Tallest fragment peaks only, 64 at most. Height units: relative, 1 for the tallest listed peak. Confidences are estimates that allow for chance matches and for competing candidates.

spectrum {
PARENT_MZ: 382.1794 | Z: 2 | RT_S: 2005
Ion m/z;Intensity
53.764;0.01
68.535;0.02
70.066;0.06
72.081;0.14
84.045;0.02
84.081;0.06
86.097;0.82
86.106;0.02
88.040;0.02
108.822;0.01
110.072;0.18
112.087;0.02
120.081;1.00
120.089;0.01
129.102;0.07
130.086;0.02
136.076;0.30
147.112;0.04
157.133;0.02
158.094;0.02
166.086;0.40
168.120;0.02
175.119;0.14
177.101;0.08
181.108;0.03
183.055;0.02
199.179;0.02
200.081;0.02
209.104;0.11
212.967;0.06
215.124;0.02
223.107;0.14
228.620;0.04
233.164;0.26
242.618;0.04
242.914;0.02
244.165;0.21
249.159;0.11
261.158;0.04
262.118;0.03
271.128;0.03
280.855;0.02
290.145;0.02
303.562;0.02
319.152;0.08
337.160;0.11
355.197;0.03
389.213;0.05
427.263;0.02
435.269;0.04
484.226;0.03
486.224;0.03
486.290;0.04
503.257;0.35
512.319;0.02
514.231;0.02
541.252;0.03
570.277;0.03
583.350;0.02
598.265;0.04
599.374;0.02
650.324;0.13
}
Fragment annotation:
166.086 y1
223.107 y2
209.104 b2
337.160 b3
484.226 b4
242.618 b4++
541.252 b5
271.128 b5++
598.265 b6
262.118 y3-H2O
319.152 b3-H2O
181.108 a2
570.277 a6
84.045 imm Q-NH3
110.072 imm H
120.081 imm F
Best hit: HAQFGGF (very likely, 90%)
Precursor mass error: -0.9 ppm
Explained intensity: 39%
Bonds covered: 5 of 6
From protein: Inositol oxygenase (MIOX, A7MBE4)
Residues: 60-66
Protein's organism: Bos taurus
Order not fixed by the main ion series: H1-A2

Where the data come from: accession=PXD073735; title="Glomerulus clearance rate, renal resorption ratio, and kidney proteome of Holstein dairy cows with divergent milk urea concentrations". Organism: Bos taurus. Sample conditions: strain: German Holstein; material: kidney cortex and medulla; medium: total mixed ration, 15% crude protein. Digestion of the proteins employed trypsin. Run on Q Exactive HF.